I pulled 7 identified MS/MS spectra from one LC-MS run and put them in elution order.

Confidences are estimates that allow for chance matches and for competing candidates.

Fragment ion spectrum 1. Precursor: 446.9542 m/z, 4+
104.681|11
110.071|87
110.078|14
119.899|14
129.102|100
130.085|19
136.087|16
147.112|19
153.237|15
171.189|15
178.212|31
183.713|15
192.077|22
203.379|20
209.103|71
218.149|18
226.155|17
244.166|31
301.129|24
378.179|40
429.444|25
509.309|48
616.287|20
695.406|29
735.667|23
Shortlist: {"AHTGERPYPC(cam)THC(cam)AK": 0.90}
Fragment matches:
104.681|11 (unknown)
110.071|87 (immonium H)
110.078|14 (unknown)
119.899|14 (unknown)
129.102|100 (y1-H2O)
130.085|19 (y1-NH3)
136.087|16 (unknown)
147.112|19 (y1)
153.237|15 (unknown)
171.189|15 (unknown)
178.212|31 (unknown)
183.713|15 (unknown)
192.077|22 (unknown)
203.379|20 (unknown)
209.103|71 (b2)
218.149|18 (y2)
226.155|17 (unknown)
244.166|31 (unknown)
301.129|24 (unknown)
378.179|40 (y3)
429.444|25 (unknown)
509.309|48 (unknown)
616.287|20 (y5)
695.406|29 (unknown)
735.667|23 (unknown)

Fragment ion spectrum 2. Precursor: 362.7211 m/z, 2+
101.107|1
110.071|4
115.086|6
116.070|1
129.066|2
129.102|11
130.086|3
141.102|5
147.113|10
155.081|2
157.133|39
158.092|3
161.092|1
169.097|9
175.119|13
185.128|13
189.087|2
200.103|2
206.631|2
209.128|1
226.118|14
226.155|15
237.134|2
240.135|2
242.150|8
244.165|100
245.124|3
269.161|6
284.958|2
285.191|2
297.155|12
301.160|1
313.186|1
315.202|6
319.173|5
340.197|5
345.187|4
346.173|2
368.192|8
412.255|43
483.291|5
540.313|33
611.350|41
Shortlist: {"LAGAPAPK": 0.99}
Fragment matches:
101.107|1 (immonium K)
110.071|4 (unknown)
115.086|6 (unknown)
116.070|1 (unknown)
129.066|2 (internal AG)
129.102|11 (y1-H2O)
130.086|3 (y1-NH3)
141.102|5 (internal AP-CO)
147.113|10 (y1)
155.081|2 (unknown)
157.133|39 (a2)
158.092|3 (unknown)
161.092|1 (unknown)
169.097|9 (internal AP)
175.119|13 (unknown)
185.128|13 (b2)
189.087|2 (unknown)
200.103|2 (internal AGA)
206.631|2 (y4++)
209.128|1 (unknown)
226.118|14 (internal GAP)
226.155|15 (y2-H2O)
237.134|2 (unknown)
240.135|2 (internal APA)
242.150|8 (b3)
244.165|100 (y2)
245.124|3 (unknown)
269.161|6 (unknown)
284.958|2 (unknown)
285.191|2 (a4)
297.155|12 (internal AGAP)
301.160|1 (unknown)
313.186|1 (b4)
315.202|6 (y3)
319.173|5 (unknown)
340.197|5 (unknown)
345.187|4 (unknown)
346.173|2 (unknown)
368.192|8 (unknown)
412.255|43 (y4)
483.291|5 (y5)
540.313|33 (y6)
611.350|41 (y7)

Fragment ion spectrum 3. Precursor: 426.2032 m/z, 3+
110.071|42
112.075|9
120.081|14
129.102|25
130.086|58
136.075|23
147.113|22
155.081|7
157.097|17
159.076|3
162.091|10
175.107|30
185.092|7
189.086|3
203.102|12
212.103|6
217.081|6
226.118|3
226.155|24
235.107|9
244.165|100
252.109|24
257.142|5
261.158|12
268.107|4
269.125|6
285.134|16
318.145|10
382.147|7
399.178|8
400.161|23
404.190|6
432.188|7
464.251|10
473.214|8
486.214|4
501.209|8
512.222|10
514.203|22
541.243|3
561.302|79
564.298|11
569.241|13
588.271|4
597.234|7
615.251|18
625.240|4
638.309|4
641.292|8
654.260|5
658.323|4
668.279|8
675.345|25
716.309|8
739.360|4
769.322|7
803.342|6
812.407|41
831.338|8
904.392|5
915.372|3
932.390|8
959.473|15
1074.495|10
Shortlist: {"TTDFHNPGYPK": 0.99}
Fragment matches:
110.071|42 (immonium H)
112.075|9 (unknown)
120.081|14 (immonium F)
129.102|25 (y1-H2O)
130.086|58 (y1-NH3)
136.075|23 (immonium Y)
147.113|22 (y1)
155.081|7 (internal PG)
157.097|17 (unknown)
159.076|3 (unknown)
162.091|10 (unknown)
175.107|30 (a2)
185.092|7 (b2-H2O)
189.086|3 (internal TD-CO)
203.102|12 (b2)
212.103|6 (internal NP)
217.081|6 (internal TD)
226.118|3 (unknown)
226.155|24 (y2-H2O)
235.107|9 (unknown)
244.165|100 (y2)
252.109|24 (internal HN)
257.142|5 (internal FH-CO)
261.158|12 (unknown)
268.107|4 (unknown)
269.125|6 (internal NPG)
285.134|16 (internal FH)
318.145|10 (internal PGY)
382.147|7 (unknown)
399.178|8 (internal FHN)
400.161|23 (internal DFH)
404.190|6 (unknown)
432.188|7 (internal NPGY)
464.251|10 (y4)
473.214|8 (unknown)
486.214|4 (unknown)
501.209|8 (internal TDFH)
512.222|10 (unknown)
514.203|22 (internal DFHN)
541.243|3 (unknown)
561.302|79 (y5)
564.298|11 (unknown)
569.241|13 (unknown)
588.271|4 (y10++)
597.234|7 (unknown)
615.251|18 (unknown)
625.240|4 (unknown)
638.309|4 (unknown)
641.292|8 (unknown)
654.260|5 (unknown)
658.323|4 (y6-NH3)
668.279|8 (unknown)
675.345|25 (y6)
716.309|8 (unknown)
739.360|4 (unknown)
769.322|7 (unknown)
803.342|6 (unknown)
812.407|41 (y7)
831.338|8 (unknown)
904.392|5 (unknown)
915.372|3 (unknown)
932.390|8 (unknown)
959.473|15 (y8)
1074.495|10 (y9)

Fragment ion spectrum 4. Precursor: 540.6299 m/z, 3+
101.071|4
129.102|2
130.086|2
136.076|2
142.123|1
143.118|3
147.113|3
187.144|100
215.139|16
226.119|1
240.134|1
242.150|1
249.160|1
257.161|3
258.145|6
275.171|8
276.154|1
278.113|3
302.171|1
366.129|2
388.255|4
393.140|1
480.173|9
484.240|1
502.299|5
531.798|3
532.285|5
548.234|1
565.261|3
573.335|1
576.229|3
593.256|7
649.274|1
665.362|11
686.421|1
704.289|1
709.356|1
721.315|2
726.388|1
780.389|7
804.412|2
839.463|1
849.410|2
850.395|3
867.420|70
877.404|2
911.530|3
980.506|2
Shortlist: {"KEEPPQPQLANGALK": 0.90}
Fragment matches:
101.071|4 (immonium Q)
129.102|2 (y1-H2O)
130.086|2 (y1-NH3)
136.076|2 (unknown)
142.123|1 (unknown)
143.118|3 (unknown)
147.113|3 (y1)
187.144|100 (unknown)
215.139|16 (unknown)
226.119|1 (unknown)
240.134|1 (b2-H2O)
242.150|1 (unknown)
249.160|1 (unknown)
257.161|3 (unknown)
258.145|6 (b2)
275.171|8 (unknown)
276.154|1 (unknown)
278.113|3 (unknown)
302.171|1 (unknown)
366.129|2 (unknown)
388.255|4 (y4)
393.140|1 (unknown)
480.173|9 (unknown)
484.240|1 (b4)
502.299|5 (y5)
531.798|3 (unknown)
532.285|5 (unknown)
548.234|1 (unknown)
565.261|3 (unknown)
573.335|1 (y6)
576.229|3 (unknown)
593.256|7 (unknown)
649.274|1 (unknown)
665.362|11 (unknown)
686.421|1 (y7)
704.289|1 (unknown)
709.356|1 (b6)
721.315|2 (unknown)
726.388|1 (unknown)
780.389|7 (unknown)
804.412|2 (unknown)
839.463|1 (unknown)
849.410|2 (unknown)
850.395|3 (unknown)
867.420|70 (unknown)
877.404|2 (unknown)
911.530|3 (y9)
980.506|2 (unknown)

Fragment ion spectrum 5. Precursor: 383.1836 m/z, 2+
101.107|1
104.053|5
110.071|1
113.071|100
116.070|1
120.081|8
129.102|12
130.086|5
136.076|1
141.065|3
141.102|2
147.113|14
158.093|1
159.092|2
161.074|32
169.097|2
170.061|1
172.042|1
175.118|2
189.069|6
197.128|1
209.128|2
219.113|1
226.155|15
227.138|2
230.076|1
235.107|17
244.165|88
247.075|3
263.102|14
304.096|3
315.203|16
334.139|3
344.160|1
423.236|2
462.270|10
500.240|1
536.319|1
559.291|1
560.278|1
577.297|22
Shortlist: {"GMDFAPK": 0.99}
Fragment matches:
101.107|1 (immonium K)
104.053|5 (immonium M)
110.071|1 (unknown)
113.071|100 (unknown)
116.070|1 (unknown)
120.081|8 (immonium F)
129.102|12 (y1-H2O)
130.086|5 (y1-NH3)
136.076|1 (unknown)
141.065|3 (unknown)
141.102|2 (internal AP-CO)
147.113|14 (y1)
158.093|1 (unknown)
159.092|2 (unknown)
161.074|32 (a2)
169.097|2 (internal AP)
170.061|1 (unknown)
172.042|1 (unknown)
175.118|2 (unknown)
189.069|6 (b2)
197.128|1 (unknown)
209.128|2 (unknown)
219.113|1 (internal FA)
226.155|15 (y2-H2O)
227.138|2 (y2-NH3)
230.076|1 (unknown)
235.107|17 (internal DF-CO)
244.165|88 (y2)
247.075|3 (internal MD)
263.102|14 (internal DF)
304.096|3 (b3)
315.203|16 (y3)
334.139|3 (internal DFA)
344.160|1 (unknown)
423.236|2 (unknown)
462.270|10 (y4)
500.240|1 (unknown)
536.319|1 (unknown)
559.291|1 (y5-H2O)
560.278|1 (unknown)
577.297|22 (y5)

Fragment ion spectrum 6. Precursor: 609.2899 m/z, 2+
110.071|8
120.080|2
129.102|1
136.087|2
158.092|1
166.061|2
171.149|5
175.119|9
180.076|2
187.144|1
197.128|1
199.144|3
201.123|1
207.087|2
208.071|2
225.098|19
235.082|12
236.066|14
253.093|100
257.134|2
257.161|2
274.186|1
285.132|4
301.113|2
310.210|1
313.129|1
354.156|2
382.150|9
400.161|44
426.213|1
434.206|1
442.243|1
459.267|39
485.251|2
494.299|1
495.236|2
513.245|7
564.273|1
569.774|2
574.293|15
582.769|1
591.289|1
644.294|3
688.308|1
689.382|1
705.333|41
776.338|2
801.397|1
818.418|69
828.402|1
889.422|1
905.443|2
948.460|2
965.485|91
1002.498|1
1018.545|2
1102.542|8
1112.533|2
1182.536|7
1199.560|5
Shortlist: {"DHFLMDGQVR": 0.99}
Fragment matches:
110.071|8 (immonium H)
120.080|2 (immonium F)
129.102|1 (unknown)
136.087|2 (unknown)
158.092|1 (y1-NH3)
166.061|2 (unknown)
171.149|5 (unknown)
175.119|9 (y1)
180.076|2 (unknown)
187.144|1 (unknown)
197.128|1 (unknown)
199.144|3 (unknown)
201.123|1 (unknown)
207.087|2 (unknown)
208.071|2 (unknown)
225.098|19 (a2)
235.082|12 (b2-H2O)
236.066|14 (unknown)
253.093|100 (b2)
257.134|2 (unknown)
257.161|2 (y2-NH3)
274.186|1 (y2)
285.132|4 (internal HF)
301.113|2 (internal DGQ)
310.210|1 (unknown)
313.129|1 (unknown)
354.156|2 (unknown)
382.150|9 (b3-H2O)
400.161|44 (b3)
426.213|1 (unknown)
434.206|1 (unknown)
442.243|1 (y4-NH3)
459.267|39 (y4)
485.251|2 (a4)
494.299|1 (unknown)
495.236|2 (b4-H2O)
513.245|7 (b4)
564.273|1 (unknown)
569.774|2 (unknown)
574.293|15 (y5)
582.769|1 (unknown)
591.289|1 (unknown)
644.294|3 (unknown)
688.308|1 (y6-NH3)
689.382|1 (unknown)
705.333|41 (y6)
776.338|2 (unknown)
801.397|1 (y7-NH3)
818.418|69 (y7)
828.402|1 (unknown)
889.422|1 (unknown)
905.443|2 (unknown)
948.460|2 (y8-NH3)
965.485|91 (y8)
1002.498|1 (unknown)
1018.545|2 (unknown)
1102.542|8 (y9)
1112.533|2 (unknown)
1182.536|7 (unknown)
1199.560|5 (unknown)

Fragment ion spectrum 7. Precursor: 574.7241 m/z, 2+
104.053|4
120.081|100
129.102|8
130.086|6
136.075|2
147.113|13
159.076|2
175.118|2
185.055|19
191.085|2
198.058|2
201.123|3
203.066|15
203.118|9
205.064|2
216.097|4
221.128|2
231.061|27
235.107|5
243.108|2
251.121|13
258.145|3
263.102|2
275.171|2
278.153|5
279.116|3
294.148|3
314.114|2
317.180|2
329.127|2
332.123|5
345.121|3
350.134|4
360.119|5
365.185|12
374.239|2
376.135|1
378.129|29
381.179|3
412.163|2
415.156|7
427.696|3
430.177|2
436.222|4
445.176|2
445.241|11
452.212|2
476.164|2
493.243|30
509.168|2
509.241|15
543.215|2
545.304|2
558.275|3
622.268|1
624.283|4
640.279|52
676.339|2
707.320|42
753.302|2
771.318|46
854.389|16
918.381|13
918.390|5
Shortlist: {"DDFMM(ox)GASMK": 0.90, "DDFMMGASM(ox)K": 0.05}
The peaks do not settle the modification site.
Fragment matches (top candidate):
104.053|4 (immonium M)
120.081|100 (immonium F)
129.102|8 (y1-H2O)
130.086|6 (y1-NH3)
136.075|2 (unknown)
147.113|13 (y1)
159.076|2 (internal AS)
175.118|2 (unknown)
185.055|19 (unknown)
191.085|2 (unknown)
198.058|2 (unknown)
201.123|3 (unknown)
203.066|15 (a2)
203.118|9 (unknown)
205.064|2 (internal M(ox)G)
216.097|4 (internal GAS)
221.128|2 (unknown)
231.061|27 (b2)
235.107|5 (internal DF-CO)
243.108|2 (unknown)
251.121|13 (internal FM-CO)
258.145|3 (unknown)
263.102|2 (internal DF)
275.171|2 (unknown)
278.153|5 (y2)
279.116|3 (internal FM)
294.148|3 (unknown)
314.114|2 (unknown)
317.180|2 (unknown)
329.127|2 (unknown)
332.123|5 (unknown)
345.121|3 (unknown)
350.134|4 (a3)
360.119|5 (b3-H2O)
365.185|12 (y3)
374.239|2 (unknown)
376.135|1 (unknown)
378.129|29 (b3)
381.179|3 (unknown)
412.163|2 (unknown)
415.156|7 (unknown)
427.696|3 (unknown)
430.177|2 (unknown)
436.222|4 (y4)
445.176|2 (unknown)
445.241|11 (unknown)
452.212|2 (unknown)
476.164|2 (unknown)
493.243|30 (y5)
509.168|2 (b4)
509.241|15 (unknown)
543.215|2 (unknown)
545.304|2 (unknown)
558.275|3 (unknown)
622.268|1 (y6-H2O)
624.283|4 (unknown)
640.279|52 (y6)
676.339|2 (unknown)
707.320|42 (y7-CH4SO)
753.302|2 (y7-H2O)
771.318|46 (y7)
854.389|16 (y8-CH4SO)
918.381|13 (unknown)
918.390|5 (y8)

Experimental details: Proteolysis was carried out with trypsin. Which instrument? Orbitrap Fusion Lumos.